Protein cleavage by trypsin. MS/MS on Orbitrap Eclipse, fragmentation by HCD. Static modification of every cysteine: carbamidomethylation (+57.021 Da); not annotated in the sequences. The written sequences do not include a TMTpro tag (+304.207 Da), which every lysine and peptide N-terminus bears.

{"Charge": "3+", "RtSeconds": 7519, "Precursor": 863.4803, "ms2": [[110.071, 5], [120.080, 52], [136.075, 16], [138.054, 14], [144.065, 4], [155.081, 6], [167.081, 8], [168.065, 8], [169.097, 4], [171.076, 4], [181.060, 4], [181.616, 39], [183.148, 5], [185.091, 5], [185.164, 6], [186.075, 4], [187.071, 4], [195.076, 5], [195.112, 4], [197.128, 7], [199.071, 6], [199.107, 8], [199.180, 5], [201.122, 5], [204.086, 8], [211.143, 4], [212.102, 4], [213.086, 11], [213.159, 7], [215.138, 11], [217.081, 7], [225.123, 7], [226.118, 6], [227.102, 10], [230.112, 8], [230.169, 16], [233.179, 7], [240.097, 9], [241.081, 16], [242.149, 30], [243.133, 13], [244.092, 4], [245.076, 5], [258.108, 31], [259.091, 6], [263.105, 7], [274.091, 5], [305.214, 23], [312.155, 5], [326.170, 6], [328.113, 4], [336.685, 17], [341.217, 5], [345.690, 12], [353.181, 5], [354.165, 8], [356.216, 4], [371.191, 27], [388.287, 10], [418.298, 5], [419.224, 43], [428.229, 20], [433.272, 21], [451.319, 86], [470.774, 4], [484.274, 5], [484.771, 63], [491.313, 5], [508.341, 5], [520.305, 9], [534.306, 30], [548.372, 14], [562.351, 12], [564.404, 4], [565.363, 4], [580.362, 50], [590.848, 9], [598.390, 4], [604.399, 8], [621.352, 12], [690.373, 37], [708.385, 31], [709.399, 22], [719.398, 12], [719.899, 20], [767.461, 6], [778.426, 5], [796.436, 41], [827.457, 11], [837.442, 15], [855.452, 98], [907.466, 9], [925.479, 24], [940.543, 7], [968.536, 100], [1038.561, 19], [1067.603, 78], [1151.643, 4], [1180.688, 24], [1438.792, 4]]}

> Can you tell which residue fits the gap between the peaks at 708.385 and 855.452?
The gap equals 147.067 and corresponds to phenylalanine (F), which has a residue mass of 147.068.

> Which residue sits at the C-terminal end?
K = lysine.

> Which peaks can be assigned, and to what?
mz,ion
451.319,y1 +K
580.362,y2 +E
709.399,y3 +E
796.436,y4 +S
925.479,y5 +E
1038.561,y6 +L
1151.643,y7 +I
433.272,b1 +Q
520.305,b2 +S
621.352,b3 +T
708.385,b4 +S
855.452,b5 +F
968.536,b6 +L
1067.603,b7 +V
1180.688,b8 +L
562.351,y2-H2O
778.426,y4-H2O
907.466,y5-H2O
690.373,b4-H2O
837.442,b5-H2O
827.457,a5
940.543,a6
185.164,internal-LV-CO
199.071,internal-ES-H2O
213.159,internal-LV
215.138,internal-EI-CO
217.081,internal-ES
225.123,internal-EI-H2O
230.112,internal-QE-CO
240.097,internal-QE-H2O
241.081,internal-EE-H2O
242.149,internal-LQ
243.133,internal-EI
258.108,internal-QE
259.091,internal-EE
341.217,internal-VLQ
353.181,internal-LQE-H2O
356.216,internal-EIL
371.191,internal-LQE
484.274,internal-LQEI
120.080,Imm-F
305.214,intact tag

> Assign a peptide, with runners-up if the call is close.
* QSTSFLVLQEILESEEK, 99%

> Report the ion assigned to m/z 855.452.
Assignment for m/z 855.452: b5, i.e. the first 5 residues (QSTSF), charge 1+.

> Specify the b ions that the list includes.
b1, b2, b3, b4, b5, b6, b7 and b8.

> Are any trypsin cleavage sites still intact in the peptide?
Missed cleavages: none.

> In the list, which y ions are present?
y1, y2, y3, y4, y5, y6 and y7.